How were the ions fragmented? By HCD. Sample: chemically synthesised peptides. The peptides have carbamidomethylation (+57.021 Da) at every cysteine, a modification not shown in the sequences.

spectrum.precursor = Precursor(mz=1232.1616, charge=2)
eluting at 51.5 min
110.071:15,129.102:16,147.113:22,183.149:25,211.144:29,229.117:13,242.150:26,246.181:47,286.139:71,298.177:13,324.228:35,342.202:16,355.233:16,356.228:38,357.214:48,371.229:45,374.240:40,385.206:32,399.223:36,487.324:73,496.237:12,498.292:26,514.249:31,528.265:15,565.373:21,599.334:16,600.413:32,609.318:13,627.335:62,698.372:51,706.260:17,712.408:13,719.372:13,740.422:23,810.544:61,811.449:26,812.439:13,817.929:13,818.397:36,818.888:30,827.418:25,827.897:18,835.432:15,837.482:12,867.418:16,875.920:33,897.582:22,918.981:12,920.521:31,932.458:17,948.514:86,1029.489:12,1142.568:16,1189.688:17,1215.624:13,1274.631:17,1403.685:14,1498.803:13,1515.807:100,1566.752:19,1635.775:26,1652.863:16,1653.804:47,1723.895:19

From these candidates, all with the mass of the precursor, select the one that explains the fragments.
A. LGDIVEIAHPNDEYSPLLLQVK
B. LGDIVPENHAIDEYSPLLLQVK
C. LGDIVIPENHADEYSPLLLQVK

Answer: A
The counts of b and y ions that match are 23 for A, 17 for B and 18 for C.

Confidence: secure
What each peak is:
m/z 110.071: imm(H)
m/z 129.102: y(1)-H2O
m/z 147.113: y(1)
m/z 183.149: internal PL-CO
m/z 211.144: internal PL
m/z 229.117: internal DI
m/z 242.150: internal LQ
m/z 246.181: y(2)
m/z 286.139: b(3)
m/z 298.177: internal SPL
m/z 324.228: internal PLL
m/z 342.202: internal IVE
m/z 355.233: internal LLQ
m/z 356.228: y(3)-H2O
m/z 357.214: y(3)-NH3
m/z 371.229: a(4)
m/z 374.240: y(3)
m/z 385.206: internal GDIV
m/z 399.223: b(4)
m/z 487.324: y(4)
m/z 498.292: b(5)
m/z 565.373: internal PLLLQ
m/z 600.413: y(5)
m/z 609.318: b(6)-H2O
m/z 627.335: b(6)
m/z 740.422: b(7)
m/z 810.544: y(7)
m/z 811.449: b(8)
m/z 817.929: y(14)-H2O^2+
m/z 818.397: b(15)-H2O^2+
m/z 818.888: b(15)-NH3^2+
m/z 875.920: b(16)^2+
m/z 897.582: y(8)
m/z 920.521: a(9)
m/z 932.458: b(17)^2+
m/z 948.514: b(9)
m/z 1189.688: y(10)
m/z 1274.631: b(12)
m/z 1403.685: b(13)
m/z 1515.807: y(13)
m/z 1566.752: b(14)
m/z 1635.775: b(15)-H2O
m/z 1652.863: y(14)
m/z 1723.895: y(15)